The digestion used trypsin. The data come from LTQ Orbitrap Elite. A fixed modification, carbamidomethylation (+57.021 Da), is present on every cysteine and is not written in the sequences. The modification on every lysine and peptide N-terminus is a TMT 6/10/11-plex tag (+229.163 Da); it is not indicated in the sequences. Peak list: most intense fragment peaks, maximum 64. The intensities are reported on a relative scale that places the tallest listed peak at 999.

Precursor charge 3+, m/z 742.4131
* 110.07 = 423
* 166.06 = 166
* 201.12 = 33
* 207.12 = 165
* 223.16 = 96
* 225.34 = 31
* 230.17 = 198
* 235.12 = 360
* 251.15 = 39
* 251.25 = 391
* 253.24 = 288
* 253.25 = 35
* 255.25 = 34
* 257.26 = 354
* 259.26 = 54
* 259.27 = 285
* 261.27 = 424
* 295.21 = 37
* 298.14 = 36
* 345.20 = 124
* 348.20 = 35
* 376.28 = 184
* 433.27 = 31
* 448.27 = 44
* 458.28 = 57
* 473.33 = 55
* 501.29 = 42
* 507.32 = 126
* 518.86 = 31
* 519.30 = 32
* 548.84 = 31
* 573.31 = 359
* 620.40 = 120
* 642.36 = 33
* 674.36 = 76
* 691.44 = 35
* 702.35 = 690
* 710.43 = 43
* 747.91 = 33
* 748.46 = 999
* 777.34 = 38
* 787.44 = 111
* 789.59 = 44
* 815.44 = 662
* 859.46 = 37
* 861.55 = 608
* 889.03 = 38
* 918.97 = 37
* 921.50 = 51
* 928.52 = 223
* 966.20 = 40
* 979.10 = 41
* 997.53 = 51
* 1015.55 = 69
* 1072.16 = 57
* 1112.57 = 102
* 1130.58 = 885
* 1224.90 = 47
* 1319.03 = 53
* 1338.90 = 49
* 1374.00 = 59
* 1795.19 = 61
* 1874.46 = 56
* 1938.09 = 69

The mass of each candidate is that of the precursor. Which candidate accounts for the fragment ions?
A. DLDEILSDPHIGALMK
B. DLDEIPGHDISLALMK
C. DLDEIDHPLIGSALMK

A

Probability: 0.99
Fragment annotation:
110.07	H immonium
201.12	int LS
207.12	int PH-28
223.16	int HI-28
230.17	whole tag
235.12	int PH
251.15	int HI
345.20	b1
348.20	int PHI
376.28	y1
458.28	b2
507.32	y2
573.31	b3
620.40	y3
674.36	a4
691.44	y4
702.35	b4
748.46	y5
787.44	a5
815.44	b5
861.55	y6
928.52	b6
997.53	b7-18
1015.55	b7
1112.57	b8-18
1130.58	b8